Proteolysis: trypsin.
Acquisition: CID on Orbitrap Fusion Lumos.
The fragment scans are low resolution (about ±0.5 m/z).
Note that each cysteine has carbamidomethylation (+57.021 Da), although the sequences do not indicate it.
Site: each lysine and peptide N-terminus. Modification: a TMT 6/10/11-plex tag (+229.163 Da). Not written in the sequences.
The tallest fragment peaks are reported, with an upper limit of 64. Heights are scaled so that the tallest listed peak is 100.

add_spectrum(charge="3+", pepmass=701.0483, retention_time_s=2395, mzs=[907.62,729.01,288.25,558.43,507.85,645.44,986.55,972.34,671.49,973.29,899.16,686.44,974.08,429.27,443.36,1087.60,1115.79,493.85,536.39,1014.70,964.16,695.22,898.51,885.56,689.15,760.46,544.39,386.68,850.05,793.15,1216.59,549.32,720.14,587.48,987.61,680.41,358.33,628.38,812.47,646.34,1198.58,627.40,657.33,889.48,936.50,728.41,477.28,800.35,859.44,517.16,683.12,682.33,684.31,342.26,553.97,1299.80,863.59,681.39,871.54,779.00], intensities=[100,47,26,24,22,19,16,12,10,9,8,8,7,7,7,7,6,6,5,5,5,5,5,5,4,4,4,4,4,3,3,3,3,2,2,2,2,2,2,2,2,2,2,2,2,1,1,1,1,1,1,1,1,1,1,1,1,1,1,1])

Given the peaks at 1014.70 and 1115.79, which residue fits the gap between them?
The residue mass of threonine (T) is 101.05, which matches the gap of 101.09.

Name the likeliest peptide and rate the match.
KQGIETPEDQNDLR - very high

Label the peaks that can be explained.
* 288.25 = y2
* 358.33 = b2 2+
* 443.36 = b4 2+
* 493.85 = y8 2+
* 507.85 = b5 2+
* 544.39 = y9 2+
* 558.43 = b6 2+
* 587.48 = b1
* 628.38 = y5-NH3
* 645.44 = y5
* 646.34 = y5 13C
* 671.49 = b8 2+
* 695.22 = p-H2O 3+
* 720.14 = b9-H2O 2+
* 729.01 = b9 2+
* 760.46 = y6
* 793.15 = b10 2+
* 850.05 = b11 2+
* 885.56 = b4
* 889.48 = y7
* 898.51 = b12-H2O 2+
* 907.62 = b12 2+
* 964.16 = b13 2+
* 986.55 = y8
* 987.61 = y8 13C
* 1014.70 = b5
* 1087.60 = y9
* 1115.79 = b6
* 1216.59 = y10

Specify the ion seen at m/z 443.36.
m/z 443.36 is identified as b4 2+, representing the first 4 residues (KQGI), charge 2+.